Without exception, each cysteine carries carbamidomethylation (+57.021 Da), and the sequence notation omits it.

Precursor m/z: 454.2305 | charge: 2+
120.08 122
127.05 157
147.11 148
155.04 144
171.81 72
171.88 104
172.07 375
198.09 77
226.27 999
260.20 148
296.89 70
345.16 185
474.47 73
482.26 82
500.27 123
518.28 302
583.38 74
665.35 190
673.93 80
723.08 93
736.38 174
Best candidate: GNAFEELK (confidence 99%)
Formula: C40H62N10O14
Monoisotopic mass: 906.4447 Da
Precursor mass error: +1.9 ppm
Intensity explained: 46%
Cleavages seen: 5 of 7
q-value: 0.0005
From protein: Uncharacterized protein (CHLRE_05g240850v5, A8J841)
Measured neutral mass: 906.446 Da
Ions assigned: immonium F = 120.08, y1+ = 147.11, b2-NH3+ = 155.04, b2+ = 172.07, y2+ = 260.20, y4-H2O+ = 500.27, y4+ = 518.28, y5+ = 665.35, y6+ = 736.38

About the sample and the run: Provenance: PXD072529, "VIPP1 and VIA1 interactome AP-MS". The study covers Synechocystis sp. PCC 6803 and Chlamydomonas reinhardtii. Sample details: extract: co-immunoprecipitation eluate, in-gel trypsin digest. Digestion: trypsin. Fragmentation was done with HCD.